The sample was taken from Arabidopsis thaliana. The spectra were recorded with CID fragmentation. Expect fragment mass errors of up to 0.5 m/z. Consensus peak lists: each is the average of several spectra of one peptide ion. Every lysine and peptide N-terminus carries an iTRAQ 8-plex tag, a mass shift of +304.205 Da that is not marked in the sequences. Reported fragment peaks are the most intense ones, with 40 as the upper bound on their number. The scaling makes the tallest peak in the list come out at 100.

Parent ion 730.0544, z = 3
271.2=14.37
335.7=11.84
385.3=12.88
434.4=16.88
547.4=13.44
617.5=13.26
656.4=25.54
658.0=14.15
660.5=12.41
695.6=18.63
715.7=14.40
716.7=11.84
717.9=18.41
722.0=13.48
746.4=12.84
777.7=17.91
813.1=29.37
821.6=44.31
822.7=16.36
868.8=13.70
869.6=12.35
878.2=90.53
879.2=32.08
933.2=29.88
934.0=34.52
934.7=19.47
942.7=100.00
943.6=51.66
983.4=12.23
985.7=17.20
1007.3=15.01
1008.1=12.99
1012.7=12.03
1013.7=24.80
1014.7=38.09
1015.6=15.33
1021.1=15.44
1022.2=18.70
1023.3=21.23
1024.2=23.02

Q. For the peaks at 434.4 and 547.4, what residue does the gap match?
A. The two peaks differ by 113.0; this matches leucine or isoleucine (L/I), residue mass 113.1.

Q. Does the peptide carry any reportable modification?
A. No modifications to list.

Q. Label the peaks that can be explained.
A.
  385.3 y3 +PLR
  335.7 y5 2+ +ER
  656.4 y10 2+
  722.0 y11 2+ +M
  821.6 y13 2+ +AQ
  878.2 y14 2+ +L
  434.4 b1 +E
  547.4 b2 +L
  746.4 b4 +AQ
  695.6 b9 2+
  271.2 y2-NH3 or y4 2+

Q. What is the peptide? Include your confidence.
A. ELAQMPQWTEERPLR, near certain

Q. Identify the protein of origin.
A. ATP phosphoribosyltransferase 2, chloroplastic (HISN1B, Q8GSJ1), residues 194 to 208.